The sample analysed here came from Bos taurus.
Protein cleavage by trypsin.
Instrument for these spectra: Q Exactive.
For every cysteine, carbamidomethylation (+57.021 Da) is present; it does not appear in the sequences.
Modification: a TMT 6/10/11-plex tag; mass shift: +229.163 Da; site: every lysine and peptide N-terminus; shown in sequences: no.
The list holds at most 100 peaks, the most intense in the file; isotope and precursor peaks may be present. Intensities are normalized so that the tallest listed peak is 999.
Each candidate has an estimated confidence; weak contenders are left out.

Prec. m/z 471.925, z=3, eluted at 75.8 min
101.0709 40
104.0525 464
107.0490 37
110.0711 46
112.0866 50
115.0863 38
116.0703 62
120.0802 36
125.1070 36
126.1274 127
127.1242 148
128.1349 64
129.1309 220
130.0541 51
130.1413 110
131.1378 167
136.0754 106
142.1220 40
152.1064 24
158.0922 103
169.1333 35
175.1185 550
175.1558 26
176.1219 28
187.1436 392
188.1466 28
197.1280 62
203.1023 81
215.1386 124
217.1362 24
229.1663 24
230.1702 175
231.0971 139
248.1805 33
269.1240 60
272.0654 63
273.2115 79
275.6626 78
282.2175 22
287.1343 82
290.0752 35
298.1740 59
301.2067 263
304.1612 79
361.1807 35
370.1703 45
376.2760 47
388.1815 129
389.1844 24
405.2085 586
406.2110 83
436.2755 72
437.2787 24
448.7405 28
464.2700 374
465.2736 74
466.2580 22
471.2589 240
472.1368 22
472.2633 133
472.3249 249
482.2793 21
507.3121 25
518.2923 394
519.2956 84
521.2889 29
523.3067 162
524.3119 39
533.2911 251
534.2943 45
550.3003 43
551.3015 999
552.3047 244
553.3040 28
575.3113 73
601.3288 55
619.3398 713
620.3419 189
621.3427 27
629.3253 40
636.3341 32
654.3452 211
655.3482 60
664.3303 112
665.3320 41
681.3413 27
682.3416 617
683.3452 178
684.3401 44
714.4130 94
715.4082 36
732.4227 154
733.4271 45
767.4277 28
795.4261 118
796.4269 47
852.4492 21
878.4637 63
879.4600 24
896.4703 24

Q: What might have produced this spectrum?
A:
1) AYSMLTITER (prob. 99%)

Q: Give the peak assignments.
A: 104.05: imm M, 112.09: imm R-NH3, 126.13: reporter ion, 127.12: reporter ion, 128.13: reporter ion, 129.13: reporter ion, 130.14: reporter ion, 131.14: reporter ion, 136.08: imm Y, 158.09: y_1-NH3, 175.12: y_1, 176.12: y_1 isotope, 187.14: internal-LT-CO, 188.15: internal-LT-CO isotope, 197.13: internal-LT-H2O, 203.10: internal-TE-CO, 215.14: internal-LT, 230.17: tag ion, 231.10: internal-TE, 273.21: a_1, 287.13: y_2-NH3, 301.21: b_1, 304.16: y_2, 388.18: y_3-NH3, 389.18: y_3-NH3 isotope, 405.21: y_3, 406.21: y_3 isotope, 436.28: a_2, 437.28: a_2 isotope, 464.27: b_2, 465.27: b_2 isotope, 518.29: y_4, 519.30: y_4 isotope, 523.31: a_3, 524.31: a_3 isotope, 533.29: b_3-H2O, 534.29: b_3-H2O isotope, 551.30: b_3, 552.30: b_3 isotope, 553.30: b_3 2nd isotope, 601.33: y_5-H2O, 619.34: y_5, 620.34: y_5 isotope, 621.34: y_5 2nd isotope, 654.35: a_4, 655.35: a_4 isotope, 664.33: b_4-H2O, 665.33: b_4-H2O isotope, 682.34: b_4, 683.35: b_4 isotope, 714.41: y_6-H2O, 732.42: y_6, 733.43: y_6 isotope, 767.43: a_5, 795.43: b_5, 796.43: b_5 isotope, 878.46: b_6-H2O, 879.46: b_6-H2O isotope, 896.47: b_6

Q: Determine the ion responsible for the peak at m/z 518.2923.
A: m/z 518.2923 represents y_4, namely the last 4 residues (ITER), charge 1+.

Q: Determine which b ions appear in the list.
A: b1, b2, b3, b4, b5 and b6.

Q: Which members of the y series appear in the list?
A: y1, y2, y3, y4, y5 and y6.